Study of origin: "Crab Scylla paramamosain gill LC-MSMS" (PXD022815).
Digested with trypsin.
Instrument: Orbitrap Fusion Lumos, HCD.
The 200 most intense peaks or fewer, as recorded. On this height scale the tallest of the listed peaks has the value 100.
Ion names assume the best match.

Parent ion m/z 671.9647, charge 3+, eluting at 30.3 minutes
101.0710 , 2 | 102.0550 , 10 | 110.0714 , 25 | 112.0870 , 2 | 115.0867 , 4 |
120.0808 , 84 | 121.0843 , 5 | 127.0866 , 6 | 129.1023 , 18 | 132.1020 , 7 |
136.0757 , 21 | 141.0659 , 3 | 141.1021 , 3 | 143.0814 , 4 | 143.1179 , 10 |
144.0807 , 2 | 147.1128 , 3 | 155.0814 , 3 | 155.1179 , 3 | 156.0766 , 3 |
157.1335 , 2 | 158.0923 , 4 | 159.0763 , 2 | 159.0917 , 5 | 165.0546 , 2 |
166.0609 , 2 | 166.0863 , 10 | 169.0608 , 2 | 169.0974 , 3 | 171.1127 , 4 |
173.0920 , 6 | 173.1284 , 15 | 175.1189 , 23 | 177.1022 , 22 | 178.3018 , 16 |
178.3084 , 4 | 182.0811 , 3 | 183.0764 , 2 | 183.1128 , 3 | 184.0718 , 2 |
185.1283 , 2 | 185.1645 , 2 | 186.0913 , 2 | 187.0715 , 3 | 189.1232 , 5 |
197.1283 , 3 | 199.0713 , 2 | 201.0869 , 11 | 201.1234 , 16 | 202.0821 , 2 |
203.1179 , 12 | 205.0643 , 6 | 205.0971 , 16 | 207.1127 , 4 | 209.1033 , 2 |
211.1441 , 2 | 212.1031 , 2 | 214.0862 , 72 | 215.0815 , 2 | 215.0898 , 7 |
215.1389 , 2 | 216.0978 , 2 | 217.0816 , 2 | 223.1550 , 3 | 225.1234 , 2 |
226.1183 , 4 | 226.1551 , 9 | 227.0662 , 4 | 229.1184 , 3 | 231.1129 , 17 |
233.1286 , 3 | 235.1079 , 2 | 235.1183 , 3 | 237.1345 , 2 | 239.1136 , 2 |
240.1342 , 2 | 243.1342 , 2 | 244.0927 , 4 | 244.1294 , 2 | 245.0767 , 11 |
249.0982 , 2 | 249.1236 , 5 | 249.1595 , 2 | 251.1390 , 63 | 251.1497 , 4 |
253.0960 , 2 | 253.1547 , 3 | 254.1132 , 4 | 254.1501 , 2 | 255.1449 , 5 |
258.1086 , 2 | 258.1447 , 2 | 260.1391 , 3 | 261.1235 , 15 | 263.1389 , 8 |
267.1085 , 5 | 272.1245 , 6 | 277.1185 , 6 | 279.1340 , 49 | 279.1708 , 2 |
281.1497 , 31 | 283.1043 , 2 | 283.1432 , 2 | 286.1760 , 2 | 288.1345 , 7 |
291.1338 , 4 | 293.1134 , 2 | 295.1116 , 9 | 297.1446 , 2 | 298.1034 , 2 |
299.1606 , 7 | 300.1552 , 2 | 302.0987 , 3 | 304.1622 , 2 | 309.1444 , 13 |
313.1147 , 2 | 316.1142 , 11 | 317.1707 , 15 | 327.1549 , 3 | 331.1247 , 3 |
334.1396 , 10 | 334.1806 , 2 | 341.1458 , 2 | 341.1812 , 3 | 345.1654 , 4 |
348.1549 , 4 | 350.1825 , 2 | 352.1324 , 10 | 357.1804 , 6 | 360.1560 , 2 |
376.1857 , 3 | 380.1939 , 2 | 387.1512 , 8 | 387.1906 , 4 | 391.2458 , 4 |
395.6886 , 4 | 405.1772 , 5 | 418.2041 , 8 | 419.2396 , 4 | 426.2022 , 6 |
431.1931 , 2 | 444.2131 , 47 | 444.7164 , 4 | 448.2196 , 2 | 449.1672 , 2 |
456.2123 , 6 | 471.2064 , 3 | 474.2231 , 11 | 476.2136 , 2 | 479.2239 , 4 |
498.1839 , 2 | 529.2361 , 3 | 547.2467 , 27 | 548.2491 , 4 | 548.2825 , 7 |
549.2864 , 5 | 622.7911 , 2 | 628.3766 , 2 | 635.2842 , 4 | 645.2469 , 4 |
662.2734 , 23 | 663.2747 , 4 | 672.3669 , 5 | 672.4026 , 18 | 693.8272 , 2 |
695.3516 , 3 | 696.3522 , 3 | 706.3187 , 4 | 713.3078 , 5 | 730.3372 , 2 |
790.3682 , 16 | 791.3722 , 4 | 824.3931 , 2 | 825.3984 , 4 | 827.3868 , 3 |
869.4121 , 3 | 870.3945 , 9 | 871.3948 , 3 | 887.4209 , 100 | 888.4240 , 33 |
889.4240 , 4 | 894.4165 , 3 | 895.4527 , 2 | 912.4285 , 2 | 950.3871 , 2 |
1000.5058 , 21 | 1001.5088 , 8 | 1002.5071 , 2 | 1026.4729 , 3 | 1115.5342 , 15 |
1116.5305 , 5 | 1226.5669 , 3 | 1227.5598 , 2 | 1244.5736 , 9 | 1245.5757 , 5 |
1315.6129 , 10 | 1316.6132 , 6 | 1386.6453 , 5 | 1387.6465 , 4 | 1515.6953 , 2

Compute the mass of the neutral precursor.
2012.872 Da, where the mass equals 3 times (m/z − 1.00728).

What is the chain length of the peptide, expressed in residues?
Residues: 17.

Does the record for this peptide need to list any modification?
Affirmative: oxidation on M2.

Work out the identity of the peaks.
y1 +R at 175.1189; y2 +E at 304.1622; y3 +N at 418.2041; y4 +E at 547.2467; y5 +D at 662.2734; y6 +K at 790.3682; y6++ at 395.6886; y7 +P at 887.4209; y7++ at 444.2131; y8 +I at 1000.5058; y9 +D at 1115.5342; y10 +E at 1244.5736; y10++ at 622.7911; y11 +A at 1315.6129; y12 +A at 1386.6453; y12++ at 693.8272; y13 +E at 1515.6953; b2 +FM(ox) at 295.1116; b3 +G at 352.1324; y1-NH3 at 158.0923; y4-H2O at 529.2361; y5-NH3 at 645.2469; y7-H2O at 869.4121; y7-NH3 at 870.3945; y10-H2O at 1226.5669; b2-CH4SO at 231.1129; b3-CH4SO at 288.1345; b6-CH4SO at 635.2842; b7-CH4SO at 706.3187; b9-CH4SO at 950.3871; int EAA-H2O at 254.1132; int EAA at 272.1245; int AED-H2O at 298.1034; int AED at 316.1142; int GFE at 334.1396; int PKD at 341.1812; int FEA at 348.1549; int AAED at 387.1512; int GFEA at 405.1772; int PKDENE at 713.3078; imm(E) at 102.0550; imm(R-NH3) at 112.0870; imm(F) at 120.0808; imm(F) 13C at 121.0843; y7++ 13C at 444.7164; y4 13C at 548.2491; y5 13C at 663.2747; y6 13C at 791.3722; y7-NH3 13C at 871.3948; y7 13C at 888.4240; y7 13C2 at 889.4240; y8 13C at 1001.5088; y8 13C2 at 1002.5071; y9 13C at 1116.5305; y10-H2O 13C at 1227.5598; y10 13C at 1245.5757; y11 13C at 1316.6132; y12 13C at 1387.6465

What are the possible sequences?
FM(ox)GFEAAEDIPKDENER
Estimated confidence: 0.99

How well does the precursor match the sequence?
Calculated m/z: 671.9668; error: -3.1 ppm.

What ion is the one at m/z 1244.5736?
m/z: 1244.5736 | Ion: y10 | Description: the last 10 residues (EDIPKDENER), charge 1+

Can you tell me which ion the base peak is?
For m/z 887.4209, the assignment is y7: the last 7 residues (PKDENER), charge 1+.